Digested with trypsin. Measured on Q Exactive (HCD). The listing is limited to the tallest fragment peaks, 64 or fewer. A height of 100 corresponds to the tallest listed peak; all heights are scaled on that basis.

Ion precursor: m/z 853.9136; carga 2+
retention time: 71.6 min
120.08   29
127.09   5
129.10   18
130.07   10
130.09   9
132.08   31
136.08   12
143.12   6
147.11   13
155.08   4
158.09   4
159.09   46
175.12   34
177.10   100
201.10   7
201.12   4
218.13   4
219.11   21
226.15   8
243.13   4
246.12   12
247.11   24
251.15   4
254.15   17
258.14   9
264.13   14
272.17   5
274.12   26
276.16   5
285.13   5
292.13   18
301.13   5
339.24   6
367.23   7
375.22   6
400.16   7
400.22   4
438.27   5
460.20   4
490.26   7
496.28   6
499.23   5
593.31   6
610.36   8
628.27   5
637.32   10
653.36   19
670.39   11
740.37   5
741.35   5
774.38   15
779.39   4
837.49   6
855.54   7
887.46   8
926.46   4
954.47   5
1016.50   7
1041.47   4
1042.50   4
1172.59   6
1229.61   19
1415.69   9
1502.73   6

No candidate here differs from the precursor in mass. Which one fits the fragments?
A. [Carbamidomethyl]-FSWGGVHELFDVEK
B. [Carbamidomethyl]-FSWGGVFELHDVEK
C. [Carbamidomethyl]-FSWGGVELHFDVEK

The answer is [Carbamidomethyl]-FSWGGVELHFDVEK, option C. b and y ions with a match: 11 for A, 10 for B and 13 for C.

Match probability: 0.85
Fragment assignments: 147.11 [y1], 276.16 [y2], 375.22 [y3], 490.26 [y4], 637.32 [y5], 774.38 [y6], 887.46 [y7], 1016.50 [y8], 1172.59 [y10], 1229.61 [y11], 1415.69 [y12], 1502.73 [y13], 292.13 [b2], 129.10 [y1-H2O], 130.09 [y1-NH3], 258.14 [y2-H2O], 274.12 [b2-H2O], 460.20 [b3-H2O], 177.10 [a1], 264.13 [a2], 243.13 [internal-EL], 251.15 [internal-LH], 301.13 [internal-WGG], 400.16 [internal-HFD], 499.23 [internal-HFDV], 120.08 [imm F], 159.09 [imm W]